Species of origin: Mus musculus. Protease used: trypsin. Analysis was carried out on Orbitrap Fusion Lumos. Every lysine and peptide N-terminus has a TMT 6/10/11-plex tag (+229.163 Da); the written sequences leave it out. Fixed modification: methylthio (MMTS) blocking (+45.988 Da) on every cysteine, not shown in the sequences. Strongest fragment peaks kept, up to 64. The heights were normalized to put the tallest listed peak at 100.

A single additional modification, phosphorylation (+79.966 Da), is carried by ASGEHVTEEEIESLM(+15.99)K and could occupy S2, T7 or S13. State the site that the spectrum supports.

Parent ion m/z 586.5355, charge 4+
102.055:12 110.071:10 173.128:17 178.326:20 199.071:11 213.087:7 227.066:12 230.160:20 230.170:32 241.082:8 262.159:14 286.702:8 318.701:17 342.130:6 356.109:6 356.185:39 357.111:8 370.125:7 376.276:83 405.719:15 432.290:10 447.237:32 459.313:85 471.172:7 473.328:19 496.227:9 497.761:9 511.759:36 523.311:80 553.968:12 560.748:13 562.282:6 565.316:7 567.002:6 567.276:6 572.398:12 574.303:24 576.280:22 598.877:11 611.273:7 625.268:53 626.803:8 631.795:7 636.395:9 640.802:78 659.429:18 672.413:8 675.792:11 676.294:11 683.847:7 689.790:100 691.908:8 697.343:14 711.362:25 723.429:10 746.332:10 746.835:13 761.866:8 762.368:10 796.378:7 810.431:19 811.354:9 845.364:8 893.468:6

T7 bears the modification, and the peptide is ASGEHVT(+79.97)EEEIESLM(+15.99)K. Placement on T7 fits b5^2 at 356.185, b4 at 574.303 and b5 at 711.362; placement on S2 does not. Judged by b8^2 at 560.748, b9^2 at 625.268 and b10^2 at 689.790, the fit is to T7 and not to S13.

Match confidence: 0.99
Explained peaks: imm E = 102.055; imm H = 110.071; y2-CH4SO^2 = 230.160; intact tag = 230.170; y2^2 = 262.159; y3-CH4SO^2 = 286.702; y3^2 = 318.701; b5^2 = 356.185; y1 = 376.276; b6^2 = 405.719; b7-H3PO4^2 = 447.237; y2-CH4SO = 459.313; b7^2 = 496.227; b8-H3PO4^2 = 511.759; y2 = 523.311; b8^2 = 560.748; y3-CH4SO = 572.398; b4 = 574.303; b9-H3PO4^2 = 576.280; b9^2 = 625.268; y3 = 636.395; b10-H3PO4^2 = 640.802; y4-CH4SO = 659.429; b10^2 = 689.790; b11-H3PO4^2 = 697.343; b5 = 711.362; y4 = 723.429; b11^2 = 746.332; b11^2 isotope = 746.835; b12-H3PO4^2 = 761.866; b12-H3PO4^2 isotope = 762.368; b6 = 810.431; b13-H2O^2 = 845.364; b7-H3PO4 = 893.468